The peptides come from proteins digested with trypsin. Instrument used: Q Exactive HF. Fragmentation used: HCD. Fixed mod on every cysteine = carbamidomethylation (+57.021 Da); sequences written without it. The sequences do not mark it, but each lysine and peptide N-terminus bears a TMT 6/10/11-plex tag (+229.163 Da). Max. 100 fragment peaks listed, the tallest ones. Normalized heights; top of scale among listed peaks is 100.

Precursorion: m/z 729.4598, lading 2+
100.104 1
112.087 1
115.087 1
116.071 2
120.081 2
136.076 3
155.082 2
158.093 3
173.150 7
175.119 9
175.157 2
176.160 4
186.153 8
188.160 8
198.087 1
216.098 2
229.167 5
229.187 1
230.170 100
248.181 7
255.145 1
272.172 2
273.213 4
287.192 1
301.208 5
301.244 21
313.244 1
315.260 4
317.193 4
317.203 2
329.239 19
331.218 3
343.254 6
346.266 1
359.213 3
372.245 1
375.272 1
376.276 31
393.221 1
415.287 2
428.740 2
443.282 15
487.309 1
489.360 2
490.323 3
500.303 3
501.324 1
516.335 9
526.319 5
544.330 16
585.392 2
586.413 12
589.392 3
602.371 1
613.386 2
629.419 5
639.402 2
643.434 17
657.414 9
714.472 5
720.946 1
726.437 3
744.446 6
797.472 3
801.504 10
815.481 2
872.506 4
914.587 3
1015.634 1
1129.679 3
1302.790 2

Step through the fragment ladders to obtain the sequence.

Neutral precursor mass: 1456.905 Da, from m/z 729.4598 at charge 2+.

y ions, from the C-terminus, starting at water plus a proton (19.018):
y1 376.276: +357.258 = K(+229.16)
y2 489.360: +113.084 = L/I
y3 586.413: +97.053 = P
y4 643.434: +57.021 = G
y5 714.472: +71.038 = A
y6 801.504: +87.032 = S
y7 914.587: +113.083 = L/I
y8 1015.634: +101.047 = T
y9 1129.679: +114.045 = N
Remainder from the last y ion to MH+: 328.23 = V with the terminal +229.16

Series: b; read from: N-terminus; start: a proton (1.007):
b1 329.239: +328.232 = V with the terminal +229.16
b2 443.282: +114.043 = N
b3 544.330: +101.048 = T
b4 657.414: +113.084 = L/I
b5 744.446: +87.032 = S
b6 815.481: +71.035 = A
b7 872.506: +57.025 = G
Final b -> MH+ less water: 567.40 = an open gap

Sequence matched: VNTISAGPLK (theoretical mass 1456.902 Da). Telling L from I takes more than these masses.

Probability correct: 99%
What each peak is:
376.28: y1
489.36: y2
586.41: y3
643.43: y4
714.47: y5
801.50: y6
914.59: y7
1015.63: y8
1129.68: y9
329.24: b1
443.28: b2
544.33: b3
657.41: b4
744.45: b5
815.48: b6
872.51: b7
526.32: b3-H2O
639.40: b4-H2O
726.44: b5-H2O
797.47: b6-H2O
301.24: a1
415.29: a2
516.34: a3
629.42: a4
720.95: precursor-NH3^2+
155.08: int GP
198.09: int NT-H2O
216.10: int NT
230.17: whole tag